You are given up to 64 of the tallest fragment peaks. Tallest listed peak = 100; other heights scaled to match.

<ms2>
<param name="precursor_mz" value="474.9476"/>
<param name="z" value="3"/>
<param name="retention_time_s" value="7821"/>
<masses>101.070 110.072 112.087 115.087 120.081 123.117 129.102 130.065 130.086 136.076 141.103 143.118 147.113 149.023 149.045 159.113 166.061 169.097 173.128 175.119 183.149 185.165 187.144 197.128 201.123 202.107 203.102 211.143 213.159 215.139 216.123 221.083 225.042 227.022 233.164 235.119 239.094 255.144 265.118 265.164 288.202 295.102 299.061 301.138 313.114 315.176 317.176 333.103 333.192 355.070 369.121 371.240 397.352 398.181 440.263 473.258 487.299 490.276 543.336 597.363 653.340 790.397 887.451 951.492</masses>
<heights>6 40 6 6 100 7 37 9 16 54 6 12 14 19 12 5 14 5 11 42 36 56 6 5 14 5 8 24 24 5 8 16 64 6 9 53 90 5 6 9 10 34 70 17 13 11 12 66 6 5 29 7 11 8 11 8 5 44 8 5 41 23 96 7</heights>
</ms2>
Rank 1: LVLPIPHYPAFR
Probability: 99%
Runners-up: -
Chemical formula: C71H107N17O14 | Monoisotopic mass: 1421.8183 Da | Mass error: +1.8 ppm | Backbone bonds with an ion: 6 of 11 | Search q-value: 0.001 | Stretches of unproven order: L1-V2, L3-I5, P9-F11
What each peak is:
110.072  immonium H
112.087  immonium R-NH3
120.081  immonium F
136.076  immonium Y
175.119  y1
185.165  a2
213.159  b2
398.181  internal-PHY
490.276  y4
653.340  y5
790.397  y6
887.451  y7

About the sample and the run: Taxon: Schistosoma mansoni. Conditions of this sample: material: male head; time: adult, 45 days after mouse infection; sex: male. enzyme=trypsin.